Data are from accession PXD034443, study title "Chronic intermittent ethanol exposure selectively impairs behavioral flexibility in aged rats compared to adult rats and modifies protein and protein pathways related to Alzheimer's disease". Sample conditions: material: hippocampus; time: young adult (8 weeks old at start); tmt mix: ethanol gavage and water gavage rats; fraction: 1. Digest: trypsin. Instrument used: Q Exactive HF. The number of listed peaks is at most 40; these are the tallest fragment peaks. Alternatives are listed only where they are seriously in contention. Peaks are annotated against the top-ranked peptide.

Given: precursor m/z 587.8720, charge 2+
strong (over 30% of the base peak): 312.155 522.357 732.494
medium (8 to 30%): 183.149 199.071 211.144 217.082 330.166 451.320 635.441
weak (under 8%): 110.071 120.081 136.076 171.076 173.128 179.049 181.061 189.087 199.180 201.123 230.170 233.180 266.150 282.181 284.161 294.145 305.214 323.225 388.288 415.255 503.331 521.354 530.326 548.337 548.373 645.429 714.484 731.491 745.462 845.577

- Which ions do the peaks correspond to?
  y1 at 451.320, y2 at 522.357, y3 at 635.441, y4 at 732.494, y5 at 845.577, b2 at 217.082, b3 at 330.166, y4-H2O at 714.484, b2-H2O at 199.071, b3-H2O at 312.155, a2 at 189.087, internal SL-CO at 173.128, internal LP-CO at 183.149, internal SL at 201.123, internal LP at 211.144, internal PIA at 282.181, intact tag at 305.214

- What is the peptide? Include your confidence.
  ESLLPIAK(+304.21) [99%]

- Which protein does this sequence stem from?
  UTP--glucose-1-phosphate uridylyltransferase (Ugp2, A0A9K3Y8H8), residues 199 to 206.

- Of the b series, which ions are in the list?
  b2 and b3.